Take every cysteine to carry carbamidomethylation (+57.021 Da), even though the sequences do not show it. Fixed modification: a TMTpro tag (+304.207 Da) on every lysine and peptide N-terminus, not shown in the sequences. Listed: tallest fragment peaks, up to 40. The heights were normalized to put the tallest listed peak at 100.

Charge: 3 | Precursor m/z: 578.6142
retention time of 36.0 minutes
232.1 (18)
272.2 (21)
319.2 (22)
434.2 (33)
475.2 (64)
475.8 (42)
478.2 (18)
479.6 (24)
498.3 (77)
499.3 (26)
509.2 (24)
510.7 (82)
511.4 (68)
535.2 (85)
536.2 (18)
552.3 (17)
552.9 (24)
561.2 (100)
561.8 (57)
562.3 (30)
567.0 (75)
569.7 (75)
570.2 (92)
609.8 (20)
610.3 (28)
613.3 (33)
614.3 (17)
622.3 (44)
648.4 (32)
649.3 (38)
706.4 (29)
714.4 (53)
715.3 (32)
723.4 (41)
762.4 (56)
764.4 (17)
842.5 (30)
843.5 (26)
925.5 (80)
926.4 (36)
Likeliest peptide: DASADQGATDPEPR (firm)
Chemical formula: C64[13C]7H113N19[15N]2O29
Calculated monoisotopic mass: 1732.8189 Da
Protein: Putative secreted protein (KY5_5924c, A0A291QH58)
Location: 130-143
Organism: Streptomyces formicae
Order not fixed by the main ion series: D1-A2, S3-A4, P11-E12, P13-R14
Peaks accounted for: y2 at 272.2; y4 at 498.3; y5 at 613.3; y6 at 714.4; y8 at 842.5; y12++ at 622.3; b4 at 649.3; b5 at 764.4; b7++ at 475.2; b8++ at 510.7; b9++ at 561.2; b9-H2O++ at 552.3; b10-H2O++ at 609.8; y4 isotope at 499.3; y5 isotope at 614.3; y6 isotope at 715.3

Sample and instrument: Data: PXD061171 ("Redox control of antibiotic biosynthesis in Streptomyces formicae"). Biological source: Streptomyces formicae. Sample conditions: material: whole-cell biomass; medium: SFM agar; time: 5 days growth. Digestion: trypsin. Instrument: Orbitrap Eclipse, CID. MS2 resolution: low (0.5 m/z tolerance).